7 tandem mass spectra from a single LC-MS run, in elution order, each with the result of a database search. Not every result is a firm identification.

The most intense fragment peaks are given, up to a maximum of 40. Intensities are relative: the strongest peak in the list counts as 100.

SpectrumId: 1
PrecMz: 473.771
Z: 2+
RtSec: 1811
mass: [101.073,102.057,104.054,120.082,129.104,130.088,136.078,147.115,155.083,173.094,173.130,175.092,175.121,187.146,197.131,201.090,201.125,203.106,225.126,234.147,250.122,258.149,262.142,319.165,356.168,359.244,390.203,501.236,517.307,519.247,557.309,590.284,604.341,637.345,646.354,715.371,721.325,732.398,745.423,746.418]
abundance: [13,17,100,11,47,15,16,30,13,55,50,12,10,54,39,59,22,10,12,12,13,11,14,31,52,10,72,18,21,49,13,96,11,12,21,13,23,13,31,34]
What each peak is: y1 at 147.115, y2 at 234.147, y5 at 604.341, y6 at 732.398, y1-H2O at 129.104, y1-NH3 at 130.088, y6-NH3 at 715.371, b2-H2O at 197.131, a2 at 187.146, imm E at 102.057
Putative peptide: TIQIQESK (0.70)
Observed mass: 945.527 Da

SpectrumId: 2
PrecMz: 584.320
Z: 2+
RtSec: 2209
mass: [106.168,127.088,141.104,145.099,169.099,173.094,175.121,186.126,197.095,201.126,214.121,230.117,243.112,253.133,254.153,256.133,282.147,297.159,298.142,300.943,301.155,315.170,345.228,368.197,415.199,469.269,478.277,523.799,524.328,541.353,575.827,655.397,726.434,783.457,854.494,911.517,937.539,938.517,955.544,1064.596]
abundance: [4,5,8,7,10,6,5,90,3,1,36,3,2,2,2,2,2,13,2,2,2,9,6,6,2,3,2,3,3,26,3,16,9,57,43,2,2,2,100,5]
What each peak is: nothing assigned
Putative peptide: not identified
Observed mass: 1166.625 Da

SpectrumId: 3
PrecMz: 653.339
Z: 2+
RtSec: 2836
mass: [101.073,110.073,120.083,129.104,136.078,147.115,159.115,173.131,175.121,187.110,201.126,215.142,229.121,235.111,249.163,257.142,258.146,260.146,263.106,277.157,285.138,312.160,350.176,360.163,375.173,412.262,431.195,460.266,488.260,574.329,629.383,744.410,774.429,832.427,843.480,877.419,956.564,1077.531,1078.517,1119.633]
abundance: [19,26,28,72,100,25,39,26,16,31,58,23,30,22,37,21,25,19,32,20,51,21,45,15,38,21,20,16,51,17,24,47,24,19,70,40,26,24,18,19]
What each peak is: nothing assigned
Putative peptide: none found
Observed mass: 1304.663 Da

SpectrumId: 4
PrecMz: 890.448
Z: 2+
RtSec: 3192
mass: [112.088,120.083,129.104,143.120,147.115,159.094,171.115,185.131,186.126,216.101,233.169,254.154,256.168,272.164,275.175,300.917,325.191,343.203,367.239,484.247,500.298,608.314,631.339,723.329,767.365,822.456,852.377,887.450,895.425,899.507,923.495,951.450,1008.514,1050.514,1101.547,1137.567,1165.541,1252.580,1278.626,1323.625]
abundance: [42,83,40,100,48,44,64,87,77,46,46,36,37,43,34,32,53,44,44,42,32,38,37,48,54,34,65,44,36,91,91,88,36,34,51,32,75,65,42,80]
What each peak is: nothing assigned
Putative peptide: none found
Observed mass: 1778.881 Da

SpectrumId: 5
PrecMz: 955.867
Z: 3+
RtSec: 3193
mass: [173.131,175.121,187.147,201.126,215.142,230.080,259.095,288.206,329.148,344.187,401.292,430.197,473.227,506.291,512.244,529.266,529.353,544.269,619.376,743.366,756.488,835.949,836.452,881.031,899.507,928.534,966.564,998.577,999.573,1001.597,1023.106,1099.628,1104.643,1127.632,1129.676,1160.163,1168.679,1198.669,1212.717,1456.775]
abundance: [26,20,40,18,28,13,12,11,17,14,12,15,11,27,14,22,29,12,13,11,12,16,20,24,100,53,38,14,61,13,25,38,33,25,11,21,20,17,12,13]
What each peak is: y1 at 175.121, y4 at 506.291, y5 at 619.376, y16^2 at 881.031, y18^2 at 966.564, y19^2 at 1023.106, y20^2 at 1104.643, y21^2 at 1168.679, b2 at 201.126, b4 at 430.197, b5 at 529.266, y21-NH3^2 at 1160.163, b5-NH3 at 512.244, a2 at 173.131, int. VDN at 329.148
Putative peptide: TVDNVQYLGNPIVANHQVALVIPHPR picked at isotope +1 (0.90)
Mods: none; Molecular formula: C129H206N38O36; Calculated mass: 2863.5457 Da; Observed mass: 2864.579 Da (M+1 peak)

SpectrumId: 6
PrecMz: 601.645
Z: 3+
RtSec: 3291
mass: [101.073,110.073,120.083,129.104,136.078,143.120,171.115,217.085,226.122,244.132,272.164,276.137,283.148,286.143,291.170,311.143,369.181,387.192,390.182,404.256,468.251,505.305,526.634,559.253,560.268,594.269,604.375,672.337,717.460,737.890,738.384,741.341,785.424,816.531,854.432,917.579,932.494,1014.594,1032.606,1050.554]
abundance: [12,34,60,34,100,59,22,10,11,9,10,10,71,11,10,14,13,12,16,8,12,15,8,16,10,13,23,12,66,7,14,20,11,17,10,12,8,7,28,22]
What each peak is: nothing assigned
Putative peptide: no reliable match
Observed mass: 1801.913 Da

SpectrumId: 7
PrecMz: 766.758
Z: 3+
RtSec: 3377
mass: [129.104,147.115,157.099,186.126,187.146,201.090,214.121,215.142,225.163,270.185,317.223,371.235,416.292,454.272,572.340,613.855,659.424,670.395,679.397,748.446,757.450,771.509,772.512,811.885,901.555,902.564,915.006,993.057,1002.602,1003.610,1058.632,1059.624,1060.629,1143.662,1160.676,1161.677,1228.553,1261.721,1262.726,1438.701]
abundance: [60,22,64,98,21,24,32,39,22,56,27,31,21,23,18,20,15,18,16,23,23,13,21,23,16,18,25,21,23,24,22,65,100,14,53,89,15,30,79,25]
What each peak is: nothing assigned
Putative peptide: no peptide assigned
Observed mass: 2297.252 Da

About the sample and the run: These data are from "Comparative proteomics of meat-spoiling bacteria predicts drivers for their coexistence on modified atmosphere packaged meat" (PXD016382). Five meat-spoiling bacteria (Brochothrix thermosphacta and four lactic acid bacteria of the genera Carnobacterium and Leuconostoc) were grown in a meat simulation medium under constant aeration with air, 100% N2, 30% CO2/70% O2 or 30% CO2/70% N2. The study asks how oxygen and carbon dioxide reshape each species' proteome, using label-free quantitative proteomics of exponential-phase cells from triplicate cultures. Conditions of this sample: material: bacterial cells; medium: meat simulation medium; time: exponential growth phase. The protease here was trypsin. The measurements used Q Exactive HF-X as the mass spectrometer and HCD for fragmentation.